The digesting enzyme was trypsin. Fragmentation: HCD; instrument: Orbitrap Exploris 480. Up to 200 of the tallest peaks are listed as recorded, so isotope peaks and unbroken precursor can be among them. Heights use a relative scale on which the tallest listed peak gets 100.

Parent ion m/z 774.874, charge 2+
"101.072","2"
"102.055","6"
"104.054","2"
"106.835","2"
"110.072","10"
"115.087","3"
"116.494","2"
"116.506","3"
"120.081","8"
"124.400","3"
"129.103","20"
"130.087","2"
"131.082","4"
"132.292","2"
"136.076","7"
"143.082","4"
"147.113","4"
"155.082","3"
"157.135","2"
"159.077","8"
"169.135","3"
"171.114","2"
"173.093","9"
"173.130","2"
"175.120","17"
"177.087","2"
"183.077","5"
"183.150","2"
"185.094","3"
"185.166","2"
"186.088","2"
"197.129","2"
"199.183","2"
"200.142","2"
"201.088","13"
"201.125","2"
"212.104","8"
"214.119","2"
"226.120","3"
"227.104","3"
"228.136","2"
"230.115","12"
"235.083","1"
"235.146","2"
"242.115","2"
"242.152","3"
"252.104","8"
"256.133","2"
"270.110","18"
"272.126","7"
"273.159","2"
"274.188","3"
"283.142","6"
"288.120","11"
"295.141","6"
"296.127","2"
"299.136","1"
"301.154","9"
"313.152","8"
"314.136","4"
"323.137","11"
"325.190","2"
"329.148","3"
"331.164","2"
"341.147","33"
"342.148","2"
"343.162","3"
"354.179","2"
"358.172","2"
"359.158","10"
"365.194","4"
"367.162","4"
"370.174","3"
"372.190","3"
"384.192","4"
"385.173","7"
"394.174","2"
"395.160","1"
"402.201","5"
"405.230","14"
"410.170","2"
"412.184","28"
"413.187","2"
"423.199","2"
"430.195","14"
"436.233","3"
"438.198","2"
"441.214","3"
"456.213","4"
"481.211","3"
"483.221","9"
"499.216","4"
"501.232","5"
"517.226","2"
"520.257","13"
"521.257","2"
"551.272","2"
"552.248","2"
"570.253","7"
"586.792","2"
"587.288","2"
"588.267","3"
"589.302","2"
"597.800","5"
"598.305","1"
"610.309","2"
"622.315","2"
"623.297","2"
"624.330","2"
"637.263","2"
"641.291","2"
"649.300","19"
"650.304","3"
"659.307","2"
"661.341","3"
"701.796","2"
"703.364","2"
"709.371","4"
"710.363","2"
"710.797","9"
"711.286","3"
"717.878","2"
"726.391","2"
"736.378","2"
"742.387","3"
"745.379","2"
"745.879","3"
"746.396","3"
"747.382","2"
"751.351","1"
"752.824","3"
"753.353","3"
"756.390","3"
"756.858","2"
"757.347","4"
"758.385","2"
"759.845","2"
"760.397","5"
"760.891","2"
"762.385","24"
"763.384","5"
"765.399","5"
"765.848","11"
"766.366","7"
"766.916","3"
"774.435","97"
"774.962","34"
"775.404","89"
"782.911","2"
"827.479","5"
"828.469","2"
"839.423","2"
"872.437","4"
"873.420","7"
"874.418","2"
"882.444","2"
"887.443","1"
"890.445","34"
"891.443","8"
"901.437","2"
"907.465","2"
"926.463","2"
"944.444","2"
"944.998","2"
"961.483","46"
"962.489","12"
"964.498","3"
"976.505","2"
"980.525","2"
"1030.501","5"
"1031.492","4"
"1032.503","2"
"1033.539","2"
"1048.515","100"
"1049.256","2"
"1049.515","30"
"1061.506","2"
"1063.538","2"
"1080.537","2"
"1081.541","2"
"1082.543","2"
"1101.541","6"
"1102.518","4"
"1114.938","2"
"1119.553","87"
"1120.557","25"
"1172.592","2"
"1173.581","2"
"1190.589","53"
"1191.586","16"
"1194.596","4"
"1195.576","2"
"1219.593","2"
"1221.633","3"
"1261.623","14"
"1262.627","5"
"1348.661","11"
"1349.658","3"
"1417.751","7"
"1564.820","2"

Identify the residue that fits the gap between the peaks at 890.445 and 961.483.
The spacing of 71.038 matches alanine (A), whose residue mass is 71.037.

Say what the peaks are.
175.120,y1
274.188,y2
405.230,y3
520.257,y4
649.300,y5
762.385,y6
890.445,y7
961.483,y8
1048.515,y9
1119.553,y10
1190.589,y11
1261.623,y12
1348.661,y13
201.088,b2
288.120,b3
359.158,b4
430.195,b5
501.232,b6
588.267,b7
659.307,b8
872.437,y7-H2O
873.420,y7-NH3
1030.501,y9-H2O
1101.541,y10-H2O
1102.518,y10-NH3
551.272,y10-H2O++
586.792,y11-H2O++
622.315,y12-H2O++
183.077,b2-H2O
270.110,b3-H2O
341.147,b4-H2O
412.184,b5-H2O
483.221,b6-H2O
570.253,b7-H2O
641.291,b8-H2O
882.444,b10-H2O
102.055,a1
173.093,a2
331.164,a4
402.201,a5
766.366,p-NH3++
115.087,int AA-CO
131.082,int AS-CO
143.082,int AA
159.077,int AS
212.104,int ASA-H2O
214.119,int AAA
230.115,int ASA
242.152,int QL
301.154,int ASAA
358.172,int ASAQ
101.072,Q immonium
104.054,M immonium
342.148,b4-H2O isotope
413.187,b5-H2O isotope
521.257,y4 isotope
650.304,y5 isotope
763.384,y6 isotope
874.418,y7-NH3 isotope
891.443,y7 isotope
962.489,y8 isotope
1049.515,y9 isotope
1120.557,y10 isotope
1191.586,y11 isotope
1262.627,y12 isotope
1349.658,y13 isotope

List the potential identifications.
EASAAASAQLEDMVR
Confidence: firm, 99%
Lower-ranked matches: n/a

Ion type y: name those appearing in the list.
y1, y2, y3, y4, y5, y6, y7, y8, y9, y10, y11, y12 and y13.